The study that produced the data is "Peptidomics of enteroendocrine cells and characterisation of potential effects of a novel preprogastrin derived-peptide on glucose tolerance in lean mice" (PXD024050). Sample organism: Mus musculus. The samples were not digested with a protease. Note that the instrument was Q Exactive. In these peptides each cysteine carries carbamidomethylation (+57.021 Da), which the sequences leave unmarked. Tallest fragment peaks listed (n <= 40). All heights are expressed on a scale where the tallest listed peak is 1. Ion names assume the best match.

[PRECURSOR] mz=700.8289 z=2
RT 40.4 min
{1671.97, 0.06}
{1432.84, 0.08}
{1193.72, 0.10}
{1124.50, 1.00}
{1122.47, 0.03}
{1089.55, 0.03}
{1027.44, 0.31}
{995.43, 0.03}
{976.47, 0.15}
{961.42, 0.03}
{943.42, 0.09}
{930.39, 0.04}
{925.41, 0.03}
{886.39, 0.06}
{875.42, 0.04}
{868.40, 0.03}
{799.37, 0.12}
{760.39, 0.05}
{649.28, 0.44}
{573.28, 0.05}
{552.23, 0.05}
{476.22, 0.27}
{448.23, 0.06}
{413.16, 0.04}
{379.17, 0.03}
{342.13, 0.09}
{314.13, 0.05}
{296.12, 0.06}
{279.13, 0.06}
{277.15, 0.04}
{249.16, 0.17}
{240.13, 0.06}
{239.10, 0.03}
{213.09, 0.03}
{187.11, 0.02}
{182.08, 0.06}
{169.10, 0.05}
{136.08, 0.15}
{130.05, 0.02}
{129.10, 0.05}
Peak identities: {"imm(Y)": 136.08, "y1": 182.08, "y2": 239.10, "a2": 249.16, "b2": 277.15, "internal-PES-H2O": 296.12, "internal-PES": 314.13, "internal-PSGH": 379.17, "internal-PPSGH": 476.22, "y5": 552.23, "internal-PPSGHP": 573.28, "y6": 649.28, "y9": 930.39, "y10": 1027.44, "y11": 1124.50}
Best match: YIPPSGHPPESGY
Confidence in the match: confident
Modifications: none
Calculated mass: 1399.6408 Da
Precursor mass error: +1.7 ppm
Protein's organism: Mus musculus
Measured neutral mass: 1399.643 Da